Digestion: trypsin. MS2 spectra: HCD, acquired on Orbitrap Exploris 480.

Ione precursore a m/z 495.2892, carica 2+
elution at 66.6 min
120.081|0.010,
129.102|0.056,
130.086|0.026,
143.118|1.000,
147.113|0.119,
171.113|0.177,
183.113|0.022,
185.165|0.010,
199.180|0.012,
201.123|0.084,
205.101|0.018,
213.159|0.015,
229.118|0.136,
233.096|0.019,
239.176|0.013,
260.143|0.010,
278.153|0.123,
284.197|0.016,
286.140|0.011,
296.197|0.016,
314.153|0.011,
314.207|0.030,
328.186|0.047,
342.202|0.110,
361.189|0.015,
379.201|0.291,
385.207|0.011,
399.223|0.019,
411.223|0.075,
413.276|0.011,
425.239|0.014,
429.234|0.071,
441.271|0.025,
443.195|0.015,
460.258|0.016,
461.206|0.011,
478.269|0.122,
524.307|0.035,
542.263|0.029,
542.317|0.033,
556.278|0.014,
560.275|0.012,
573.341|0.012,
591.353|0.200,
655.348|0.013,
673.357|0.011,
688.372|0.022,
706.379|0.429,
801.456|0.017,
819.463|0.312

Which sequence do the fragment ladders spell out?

The neutral mass of the precursor (m/z 495.2892, 2+) is 988.564 Da.

y ladder (C-terminus first), start = water + proton (19.018):
y1 147.113: +128.095 = K
y2 278.153: +131.040 = M
y3 379.201: +101.048 = T
y4 478.269: +99.068 = V
y5 591.353: +113.084 = L/I
y6 706.379: +115.026 = D
y7 819.463: +113.084 = L/I
Beyond the last y ion, up to the whole peptide (MH+): 170.11 = a gap, perhaps A + V, or G + L/I

The b ions, taken from the N-terminus, build up from a proton (1.007):
b2 171.113: +170.106 = a gap, perhaps A + V, or G + L/I
b3 284.197: +113.084 = L/I
b4 399.223: +115.026 = D

Partial sequence: <170.106>LDLVTMK. Mass does not tell L from I, so L stands for either.

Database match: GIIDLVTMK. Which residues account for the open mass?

Gap 170.106 -> GI (170.106)
The whole peptide comes to 988.563 Da, against 988.564 measured.

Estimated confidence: 99%
Peaks accounted for:
  143.12 a2
  706.38 y6
  819.46 y7
  379.20 y3
  591.35 y5
  171.11 b2
  229.12 int. ID
  278.15 y2
  478.27 y4
  147.11 y1
  342.20 int. IID
  201.12 int. VT
  429.23 int. DLVT
  129.10 y1-H2O
  328.19 int. DLV
  314.21 int. LVT
  130.09 y1-NH3
  441.27 int. IDLV
  183.11 int. VT-H2O
  688.37 y6-H2O
  399.22 b4
  233.10 int. TM
  205.10 int. TM-CO
  801.46 y7-H2O
  460.26 y4-H2O
  296.20 int. LVT-H2O
  284.20 b3
  361.19 y3-H2O
  213.16 int. LV
  573.34 y5-H2O
  260.14 y2-H2O
  185.17 int. LV-CO